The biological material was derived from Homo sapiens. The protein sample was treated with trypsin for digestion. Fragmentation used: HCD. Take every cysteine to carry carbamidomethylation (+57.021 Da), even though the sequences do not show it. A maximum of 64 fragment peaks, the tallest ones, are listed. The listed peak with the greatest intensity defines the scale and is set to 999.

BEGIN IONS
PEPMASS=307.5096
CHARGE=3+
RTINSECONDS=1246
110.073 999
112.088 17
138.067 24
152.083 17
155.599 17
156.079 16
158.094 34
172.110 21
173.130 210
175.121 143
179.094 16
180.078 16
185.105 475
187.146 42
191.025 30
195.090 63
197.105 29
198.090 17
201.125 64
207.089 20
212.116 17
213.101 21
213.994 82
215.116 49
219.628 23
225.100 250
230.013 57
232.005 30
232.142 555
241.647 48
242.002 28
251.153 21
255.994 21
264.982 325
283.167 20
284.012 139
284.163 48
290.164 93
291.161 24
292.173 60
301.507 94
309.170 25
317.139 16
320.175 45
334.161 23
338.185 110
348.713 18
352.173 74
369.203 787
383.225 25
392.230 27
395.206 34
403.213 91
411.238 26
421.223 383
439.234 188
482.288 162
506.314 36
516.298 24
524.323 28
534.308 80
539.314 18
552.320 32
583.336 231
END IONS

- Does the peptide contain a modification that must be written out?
  Nope.

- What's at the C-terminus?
  Arginine (R)

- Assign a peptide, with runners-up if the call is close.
  HSLTIHGR, probability 0.99

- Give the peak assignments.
  Imm-H 110.07
Imm-R-NH3 112.09
y1-NH3 158.09
SL-CO internal 173.13
y1 175.12
y3 2+ 185.11
HG internal 195.09
a2 197.11
SL internal 201.13
b2-H2O 207.09
y2-NH3 215.12
b2 225.10
y2 232.14
y4 2+ 241.65
IH internal 251.15
y5-H2O 2+ 283.17
y5 2+ 292.17
p-H2O 3+ 301.51
b3-H2O 320.18
b3 338.19
y6 2+ 348.71
y3-NH3 352.17
y3 369.20
y7-H2O 2+ 383.23
y7 2+ 392.23
a4 411.24
b4-H2O 421.22
b4 439.23
y4 482.29
a5 524.32
b5-H2O 534.31
b5 552.32
y5 583.34

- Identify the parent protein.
  Zinc finger protein 311 (ZNF311, Q5JNZ3), residues 372 to 379.